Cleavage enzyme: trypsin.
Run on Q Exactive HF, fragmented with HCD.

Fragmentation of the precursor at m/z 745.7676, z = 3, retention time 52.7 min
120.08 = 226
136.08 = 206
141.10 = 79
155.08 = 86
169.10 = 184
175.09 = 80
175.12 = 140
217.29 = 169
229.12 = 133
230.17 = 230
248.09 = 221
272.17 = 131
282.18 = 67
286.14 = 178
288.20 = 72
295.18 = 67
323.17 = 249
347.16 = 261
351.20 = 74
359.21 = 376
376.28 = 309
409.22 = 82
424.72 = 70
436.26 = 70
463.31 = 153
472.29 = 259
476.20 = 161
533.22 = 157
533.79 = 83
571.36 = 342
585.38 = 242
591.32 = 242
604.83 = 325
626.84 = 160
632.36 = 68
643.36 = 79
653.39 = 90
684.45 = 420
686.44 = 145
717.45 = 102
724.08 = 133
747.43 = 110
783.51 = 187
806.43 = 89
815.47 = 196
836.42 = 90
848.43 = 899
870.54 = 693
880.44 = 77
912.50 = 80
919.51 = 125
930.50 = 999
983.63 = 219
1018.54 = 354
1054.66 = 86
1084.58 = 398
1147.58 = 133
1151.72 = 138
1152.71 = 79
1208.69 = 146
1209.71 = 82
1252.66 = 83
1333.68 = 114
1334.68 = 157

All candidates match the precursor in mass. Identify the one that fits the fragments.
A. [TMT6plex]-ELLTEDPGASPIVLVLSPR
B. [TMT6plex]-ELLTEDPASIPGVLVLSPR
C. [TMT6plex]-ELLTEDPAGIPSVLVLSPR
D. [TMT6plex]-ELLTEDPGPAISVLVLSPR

(D)
Ion matches (b and y): 14 for A, 12 for B, 13 for C and 18 for D.

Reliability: very high, 99%
Interpreted peaks: y(1) = 175.12, y(2) = 272.17, y(3) = 359.21, y(5) = 571.36, y(6) = 684.45, y(7) = 783.51, y(8) = 870.54, y(9) = 983.63, y(10) = 1054.66, y(11) = 1151.72, y(13)²⁺ = 653.39, b(2) = 472.29, b(3) = 585.38, b(4) = 686.44, b(5) = 815.47, b(6) = 930.50, b(8) = 1084.58, b(10) = 1252.66, b(6)-H2O = 912.50, int PA-CO = 141.10, int PG = 155.08, int PA = 169.10, int PAI = 282.18, int PGPA = 323.17, int PGPAI = 436.26, whole tag = 230.17